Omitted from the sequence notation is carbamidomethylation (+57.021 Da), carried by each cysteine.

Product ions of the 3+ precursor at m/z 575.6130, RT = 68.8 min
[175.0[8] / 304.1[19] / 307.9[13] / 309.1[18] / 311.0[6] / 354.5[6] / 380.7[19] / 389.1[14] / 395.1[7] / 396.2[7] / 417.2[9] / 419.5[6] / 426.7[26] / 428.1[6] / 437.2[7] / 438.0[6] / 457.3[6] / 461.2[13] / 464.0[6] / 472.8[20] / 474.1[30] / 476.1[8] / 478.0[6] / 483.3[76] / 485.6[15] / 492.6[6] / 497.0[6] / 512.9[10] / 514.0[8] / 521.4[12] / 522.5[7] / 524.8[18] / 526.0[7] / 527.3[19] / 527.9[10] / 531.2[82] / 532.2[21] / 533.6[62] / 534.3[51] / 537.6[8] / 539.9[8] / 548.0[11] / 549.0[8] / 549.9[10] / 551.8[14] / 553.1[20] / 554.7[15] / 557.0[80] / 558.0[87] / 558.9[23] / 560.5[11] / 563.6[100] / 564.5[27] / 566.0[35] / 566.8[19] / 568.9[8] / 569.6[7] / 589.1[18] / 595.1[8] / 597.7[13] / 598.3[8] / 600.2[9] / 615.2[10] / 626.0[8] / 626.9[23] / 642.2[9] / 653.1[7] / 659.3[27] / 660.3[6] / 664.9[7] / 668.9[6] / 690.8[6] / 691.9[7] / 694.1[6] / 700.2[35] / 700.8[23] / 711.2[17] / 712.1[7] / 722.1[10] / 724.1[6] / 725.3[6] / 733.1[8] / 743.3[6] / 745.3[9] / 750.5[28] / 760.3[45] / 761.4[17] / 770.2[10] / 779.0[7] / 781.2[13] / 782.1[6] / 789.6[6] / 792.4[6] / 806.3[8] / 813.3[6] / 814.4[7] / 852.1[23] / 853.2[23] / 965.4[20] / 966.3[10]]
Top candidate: FCSTVGEALTQGGLER - almost certain, 99%
PTMs: only the fixed ones
Monoisotopic mass: 1723.8199 Da
Matched intensity: 38%
Cleavages seen: 12 of 15
Measured neutral mass: 1723.817 Da
Fragment ions: 175.0 (y1), 304.1 (y2), 380.7 (y7++), 395.1 (b3), 417.2 (y3), 426.7 (b8++), 437.2 (y8++), 472.8 (y9++), 474.1 (y4 or b9-H2O++), 483.3 (b9++), 524.8 (b10-H2O++), 531.2 (y5), 532.2 (y5 isotope), 533.6 (b10++), 537.6 (y10++), 566.0 (y11++), 595.1 (b5), 597.7 (b11++), 615.2 (y12++), 642.2 (y6-NH3), 659.3 (y6), 660.3 (y6 isotope), 711.2 (b14++), 743.3 (y7-NH3), 760.3 (y7), 761.4 (y7 isotope), 781.2 (b7), 782.1 (b7 isotope), 965.4 (b9), 966.3 (b9 isotope)

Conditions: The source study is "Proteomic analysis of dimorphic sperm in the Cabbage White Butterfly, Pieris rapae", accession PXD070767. The material is from Pieris rapae rapae. Recorded for this sample: health: wild-caught adult male. The proteins had been digested by trypsin. Acquisition: CID on Orbitrap Fusion Lumos. Fragments were measured at unit resolution, so match them within 0.5 m/z.